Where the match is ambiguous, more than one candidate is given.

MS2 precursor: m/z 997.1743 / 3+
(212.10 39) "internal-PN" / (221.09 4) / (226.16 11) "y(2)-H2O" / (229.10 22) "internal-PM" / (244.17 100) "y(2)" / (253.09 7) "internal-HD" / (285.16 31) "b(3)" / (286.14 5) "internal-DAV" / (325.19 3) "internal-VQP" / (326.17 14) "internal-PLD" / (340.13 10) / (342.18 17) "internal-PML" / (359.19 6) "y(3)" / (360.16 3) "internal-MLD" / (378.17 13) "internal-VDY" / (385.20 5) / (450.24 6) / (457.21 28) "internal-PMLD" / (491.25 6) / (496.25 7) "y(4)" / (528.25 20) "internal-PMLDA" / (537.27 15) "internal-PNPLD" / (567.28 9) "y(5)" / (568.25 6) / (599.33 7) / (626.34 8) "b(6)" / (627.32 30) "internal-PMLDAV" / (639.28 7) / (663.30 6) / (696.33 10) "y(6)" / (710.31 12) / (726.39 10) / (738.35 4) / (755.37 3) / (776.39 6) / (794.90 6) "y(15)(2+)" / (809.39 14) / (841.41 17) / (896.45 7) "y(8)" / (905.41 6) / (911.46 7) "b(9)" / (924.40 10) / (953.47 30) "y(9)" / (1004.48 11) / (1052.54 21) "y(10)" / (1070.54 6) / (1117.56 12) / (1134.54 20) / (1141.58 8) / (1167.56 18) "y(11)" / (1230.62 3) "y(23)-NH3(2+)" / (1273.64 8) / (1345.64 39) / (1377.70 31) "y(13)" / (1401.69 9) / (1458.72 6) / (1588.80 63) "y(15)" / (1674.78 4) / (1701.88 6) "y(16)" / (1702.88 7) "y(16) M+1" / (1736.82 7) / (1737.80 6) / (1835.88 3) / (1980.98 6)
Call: GVQPMLDAVVDYLPNPLDVGSIEAHDPK 0.99
Modifications: none
Elemental formula: C133H209N33O43S
Theoretical neutral mass: 2988.4903 Da
Precursor mass error: +3.6 ppm
Share of listed intensity explained: 68%
Cleavages seen: 15 of 27
Protein match: Elongation factor G (fusA, A0A4Y4B0X9)
Position in protein: 274-301
Neutral mass: 2988.501 Da

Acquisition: organism=Microbacterium sp. Recorded for this sample: strain: HG3. For digestion, trypsin was used. The measurements were made on Q Exactive HF.